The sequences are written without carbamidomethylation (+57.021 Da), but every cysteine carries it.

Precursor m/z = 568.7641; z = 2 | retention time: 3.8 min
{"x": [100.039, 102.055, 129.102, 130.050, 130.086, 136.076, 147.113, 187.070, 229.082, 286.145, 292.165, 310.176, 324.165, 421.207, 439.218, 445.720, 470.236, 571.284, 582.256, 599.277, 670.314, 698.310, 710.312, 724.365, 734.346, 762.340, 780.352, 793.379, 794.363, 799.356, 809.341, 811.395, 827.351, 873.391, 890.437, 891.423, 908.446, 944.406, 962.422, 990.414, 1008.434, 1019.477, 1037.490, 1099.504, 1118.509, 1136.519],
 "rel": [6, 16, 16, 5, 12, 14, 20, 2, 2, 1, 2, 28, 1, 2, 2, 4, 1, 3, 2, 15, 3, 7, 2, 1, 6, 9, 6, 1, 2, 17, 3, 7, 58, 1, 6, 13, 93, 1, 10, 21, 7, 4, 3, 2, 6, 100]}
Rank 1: [Acetyl]-GEPSREEYK
Assignment confidence: 99%
Molecular formula: C48H73N13O19
Theoretical neutral mass: 1135.5146 Da
Precursor error: -0.8 ppm
Explained intensity: 92%
Bonds covered: 7 of 8
Precursor neutral mass: 1135.514 Da
Interpreted peaks:
147.113,y1
310.176,y2
439.218,y3
724.365,y5
811.395,y6
908.446,y7
1037.490,y8
100.039,b1
229.082,b2
698.310,b6
827.351,b7
990.414,b8
129.102,y1-H2O
130.086,y1-NH3
292.165,y2-H2O
421.207,y3-H2O
793.379,y6-H2O
794.363,y6-NH3
890.437,y7-H2O
891.423,y7-NH3
445.720,y7-H2O++
1019.477,y8-H2O
809.341,b7-H2O
670.314,a6
799.356,a7
962.422,a8
1136.519,p
470.236,internal-EPSR
599.277,internal-PSREE
762.340,internal-PSREEY
102.055,immonium E
136.076,immonium Y

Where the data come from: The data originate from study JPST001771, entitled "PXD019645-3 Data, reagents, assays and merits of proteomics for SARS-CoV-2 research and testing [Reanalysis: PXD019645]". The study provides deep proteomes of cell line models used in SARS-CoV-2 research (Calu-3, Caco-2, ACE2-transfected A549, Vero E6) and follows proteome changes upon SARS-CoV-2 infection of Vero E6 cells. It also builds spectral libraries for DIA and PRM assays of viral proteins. Sample details: material: cells. Protease: trypsin. Which instrument? Orbitrap Fusion Lumos.